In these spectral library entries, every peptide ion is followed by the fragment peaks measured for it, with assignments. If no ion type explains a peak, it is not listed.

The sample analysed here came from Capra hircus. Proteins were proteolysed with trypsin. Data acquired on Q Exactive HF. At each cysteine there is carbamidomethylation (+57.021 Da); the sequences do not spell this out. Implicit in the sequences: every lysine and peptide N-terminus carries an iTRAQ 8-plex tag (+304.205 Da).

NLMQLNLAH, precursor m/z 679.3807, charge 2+
- 101.071|7 imm(Q)
- 104.053|11 imm(M)
- 110.071|50 imm(H)
- 156.077|100 y1
- 200.140|3 LN-CO internal
- 209.104|7 y2-H2O
- 227.114|22 y2
- 228.135|6 LN internal
- 260.107|4 MQ internal
- 373.191|2 LMQ internal
- 419.251|30 b1
- 504.340|10 a2
- 532.336|36 b2
- 635.380|6 a3
- 663.376|28 b3
- 763.437|4 a4
- 791.435|36 b4
- 876.523|3 a5
- 904.517|11 b5
- 990.565|3 a6
- 1001.537|3 b6-NH3
- 1018.562|22 b6
- 1131.645|4 b7
Probability: 0.99